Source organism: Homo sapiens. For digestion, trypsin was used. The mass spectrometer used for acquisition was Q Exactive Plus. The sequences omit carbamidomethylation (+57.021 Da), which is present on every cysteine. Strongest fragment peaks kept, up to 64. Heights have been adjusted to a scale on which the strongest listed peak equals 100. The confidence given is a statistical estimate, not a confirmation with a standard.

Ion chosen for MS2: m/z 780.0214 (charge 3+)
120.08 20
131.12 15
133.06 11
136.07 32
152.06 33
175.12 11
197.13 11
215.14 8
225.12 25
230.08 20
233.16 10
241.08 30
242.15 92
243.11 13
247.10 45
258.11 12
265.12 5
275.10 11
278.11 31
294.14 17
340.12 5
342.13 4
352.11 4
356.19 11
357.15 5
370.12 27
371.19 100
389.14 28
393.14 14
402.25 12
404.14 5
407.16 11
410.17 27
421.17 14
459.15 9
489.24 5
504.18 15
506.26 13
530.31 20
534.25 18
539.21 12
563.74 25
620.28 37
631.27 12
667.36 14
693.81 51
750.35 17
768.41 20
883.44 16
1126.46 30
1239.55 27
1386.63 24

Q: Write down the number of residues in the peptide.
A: 18 residues in total.

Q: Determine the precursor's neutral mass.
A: 2337.042 Da [(m/z − 1.00728) × 3].

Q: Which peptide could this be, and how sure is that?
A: (-17.03)-QEELNNQLFLY(+79.97)DTHQNLR (99%)

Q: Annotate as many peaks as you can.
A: y1 at 175.12; y3 at 402.25; y4 at 530.31; y5 at 667.36; y6 at 768.41; y7 at 883.44; y8 at 1126.46; y8++ at 563.74; y9 at 1239.55; y9++ at 620.28; y10 at 1386.63; y10++ at 693.81; y11++ at 750.35; b2 at 241.08; b3 at 370.12; b3-H2O at 352.11; a3 at 342.13; NQL internal at 356.19; NNQ internal at 357.15; imm F at 120.08

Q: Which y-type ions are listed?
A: y1, y3, y4, y5, y6, y7, y8, y9, y10 and y11.

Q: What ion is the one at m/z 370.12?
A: The ion observed at m/z 370.12 is b3. It represents the first 3 residues (QEE), charge 1+.

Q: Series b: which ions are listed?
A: b2 and b3.

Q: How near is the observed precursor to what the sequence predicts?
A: Expected m/z 780.0215; deviation -0.1 ppm.